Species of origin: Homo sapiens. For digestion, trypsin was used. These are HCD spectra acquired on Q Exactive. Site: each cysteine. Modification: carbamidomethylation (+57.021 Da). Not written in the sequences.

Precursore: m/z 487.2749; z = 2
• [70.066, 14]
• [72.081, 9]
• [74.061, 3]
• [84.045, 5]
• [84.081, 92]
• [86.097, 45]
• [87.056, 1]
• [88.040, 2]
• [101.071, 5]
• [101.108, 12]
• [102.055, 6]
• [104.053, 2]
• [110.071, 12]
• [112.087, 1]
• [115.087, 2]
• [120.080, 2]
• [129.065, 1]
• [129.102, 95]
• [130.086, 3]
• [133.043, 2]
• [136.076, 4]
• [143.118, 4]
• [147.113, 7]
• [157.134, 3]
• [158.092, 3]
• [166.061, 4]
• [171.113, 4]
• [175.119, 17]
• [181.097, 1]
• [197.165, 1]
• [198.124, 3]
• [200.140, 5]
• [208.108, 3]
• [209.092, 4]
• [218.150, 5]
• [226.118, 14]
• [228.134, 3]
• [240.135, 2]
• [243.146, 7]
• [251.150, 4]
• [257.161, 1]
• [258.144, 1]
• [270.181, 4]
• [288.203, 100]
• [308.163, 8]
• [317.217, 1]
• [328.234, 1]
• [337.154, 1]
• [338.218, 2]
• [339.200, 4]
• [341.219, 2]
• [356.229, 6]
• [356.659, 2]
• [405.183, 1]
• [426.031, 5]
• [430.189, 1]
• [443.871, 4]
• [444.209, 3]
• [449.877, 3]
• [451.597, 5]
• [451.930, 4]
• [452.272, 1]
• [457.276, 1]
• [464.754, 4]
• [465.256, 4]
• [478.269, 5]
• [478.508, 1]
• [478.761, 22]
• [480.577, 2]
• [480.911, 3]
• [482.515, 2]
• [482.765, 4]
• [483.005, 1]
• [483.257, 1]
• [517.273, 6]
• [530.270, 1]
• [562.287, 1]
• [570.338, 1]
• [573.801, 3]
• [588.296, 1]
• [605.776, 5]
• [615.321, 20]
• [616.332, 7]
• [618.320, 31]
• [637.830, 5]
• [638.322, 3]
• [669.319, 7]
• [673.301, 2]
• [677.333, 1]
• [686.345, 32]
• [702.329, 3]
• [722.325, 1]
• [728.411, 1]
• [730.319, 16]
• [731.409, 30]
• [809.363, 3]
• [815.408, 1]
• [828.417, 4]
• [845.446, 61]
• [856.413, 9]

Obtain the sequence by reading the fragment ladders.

The neutral mass calculated from the precursor m/z 487.2749 and charge 2+ is 972.535 Da.

From a start of water plus a proton (19.018), the y ions read from the C-terminal end:
y1 175.119: +156.101 = R
y2 288.203: +113.084 = L/I
y4 517.273: +229.070 = a mass that would fit D + N
y5 618.320: +101.047 = T
y6 731.409: +113.089 = L/I
y7 845.446: +114.037 = N
Beyond the last y ion, up to the whole peptide (MH+): 128.10 = K

b ions read from the N-terminal end; the starting point is a proton (1.007):
b2 243.146: +242.139 = a mass that would fit E + L/I, or K + N
b3 356.229: +113.083 = L/I
b4 457.276: +101.047 = T
b6 686.345: +229.069 = a mass that would fit D + N
Gap from the last b ion to MH+ - H2O: 269.19 = a mass that would fit L/I + R

That gives KNLT{229.069}LR; these steps do not settle the rest. Leu and Ile weigh the same, so both are written L.

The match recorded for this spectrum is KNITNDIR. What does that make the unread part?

229.069: ND, 229.070 by calculation
Total: 972.535 Da calculated, 972.535 Da from the precursor.

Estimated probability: 0.99
Annotated peaks: 74.061 is imm. T, 84.081 is imm. K-NH3, 86.097 is imm. L/I, 87.056 is imm. N, 88.040 is imm. D, 101.108 is a1, 112.087 is imm. R-NH3, 158.092 is y1-NH3, 175.119 is y1, 200.140 is int. NI-CO, 226.118 is b2-NH3, 228.134 is int. NI, 243.146 is b2, 288.203 is y2, 328.234 is a3, 338.218 is b3-H2O, 339.200 is b3-NH3, 356.229 is b3, 444.209 is int. ITND, 457.276 is b4, 478.269 is precursor-H2O++, 478.761 is precursor-NH3++, 517.273 is y4, 618.320 is y5, 669.319 is b6-NH3, 686.345 is b6, 731.409 is y6, 828.417 is y7-NH3, 845.446 is y7